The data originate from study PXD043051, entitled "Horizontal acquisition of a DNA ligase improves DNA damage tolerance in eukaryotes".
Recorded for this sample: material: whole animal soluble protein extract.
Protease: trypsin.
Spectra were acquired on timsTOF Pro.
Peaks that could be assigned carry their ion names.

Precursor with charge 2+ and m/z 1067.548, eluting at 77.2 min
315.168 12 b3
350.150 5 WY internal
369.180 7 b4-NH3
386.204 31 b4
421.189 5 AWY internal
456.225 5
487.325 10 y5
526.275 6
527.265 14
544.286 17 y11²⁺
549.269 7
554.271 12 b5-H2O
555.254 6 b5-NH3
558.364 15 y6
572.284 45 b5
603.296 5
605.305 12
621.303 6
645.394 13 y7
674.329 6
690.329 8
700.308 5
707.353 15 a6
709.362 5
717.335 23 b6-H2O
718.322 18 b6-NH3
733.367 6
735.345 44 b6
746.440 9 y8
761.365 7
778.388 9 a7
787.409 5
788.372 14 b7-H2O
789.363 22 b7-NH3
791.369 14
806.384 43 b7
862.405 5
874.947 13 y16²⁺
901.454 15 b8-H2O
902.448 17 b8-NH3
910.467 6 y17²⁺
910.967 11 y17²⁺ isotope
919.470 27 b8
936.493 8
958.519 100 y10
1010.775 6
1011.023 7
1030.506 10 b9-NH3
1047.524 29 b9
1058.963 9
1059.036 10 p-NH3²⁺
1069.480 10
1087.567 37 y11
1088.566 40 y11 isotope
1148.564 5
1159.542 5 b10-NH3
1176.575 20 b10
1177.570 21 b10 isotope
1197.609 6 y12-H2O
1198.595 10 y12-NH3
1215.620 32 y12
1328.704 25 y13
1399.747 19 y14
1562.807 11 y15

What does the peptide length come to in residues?
It contains 20 residues.

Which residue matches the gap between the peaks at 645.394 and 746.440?
A gap of 101.046 fits threonine (T), residue mass 101.048.

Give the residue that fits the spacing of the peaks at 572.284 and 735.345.
The gap comes to 163.061. The residue that fits is tyrosine (Y), residue mass 163.063.

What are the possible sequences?
NSIAWYALQEPN(+0.98)TSAGGLIK - 95%

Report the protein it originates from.
Extended synaptotagmin-2 (EDS130_LOCUS17212, A0A814KAI2, Adineta ricciae), residues 789 to 808; it is shared, with other genes numbering 1.